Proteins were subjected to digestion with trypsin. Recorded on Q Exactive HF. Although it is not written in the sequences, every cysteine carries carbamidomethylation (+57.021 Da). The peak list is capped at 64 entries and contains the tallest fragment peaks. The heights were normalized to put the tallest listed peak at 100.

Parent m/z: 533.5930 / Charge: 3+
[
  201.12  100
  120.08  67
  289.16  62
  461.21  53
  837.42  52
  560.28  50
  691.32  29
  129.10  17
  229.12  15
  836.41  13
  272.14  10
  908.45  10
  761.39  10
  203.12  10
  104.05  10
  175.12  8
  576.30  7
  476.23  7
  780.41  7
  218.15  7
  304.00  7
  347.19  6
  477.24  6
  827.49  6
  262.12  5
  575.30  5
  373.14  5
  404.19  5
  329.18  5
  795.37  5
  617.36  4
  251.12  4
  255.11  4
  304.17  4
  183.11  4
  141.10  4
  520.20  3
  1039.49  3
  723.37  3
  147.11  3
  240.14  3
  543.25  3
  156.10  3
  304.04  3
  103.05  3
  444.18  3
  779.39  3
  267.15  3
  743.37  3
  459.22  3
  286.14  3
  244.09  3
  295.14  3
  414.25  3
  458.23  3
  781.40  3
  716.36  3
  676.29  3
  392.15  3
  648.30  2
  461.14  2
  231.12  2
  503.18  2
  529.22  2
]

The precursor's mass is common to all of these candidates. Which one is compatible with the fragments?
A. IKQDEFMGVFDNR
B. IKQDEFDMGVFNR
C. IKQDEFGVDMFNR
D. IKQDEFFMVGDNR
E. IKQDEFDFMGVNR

Option D: IKQDEFFMVGDNR. The counts of b and y ions that match are 4 for A, 4 for B, 3 for C, 9 for D and 5 for E.

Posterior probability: 0.99
Labelled peaks: 175.12 (y1), 289.16 (y2), 404.19 (y3), 461.21 (y4), 560.28 (y5), 691.32 (y6), 761.39 (b6), 908.45 (b7), 1039.49 (b8), 272.14 (y2-NH3), 444.18 (y4-NH3), 543.25 (y5-NH3), 743.37 (b6-H2O), 231.12 (int. MV), 244.09 (int. QD), 267.15 (int. FF-CO), 295.14 (int. FF), 373.14 (int. QDE), 392.15 (int. DEF), 520.20 (int. QDEF), 104.05 (imm M), 120.08 (imm F)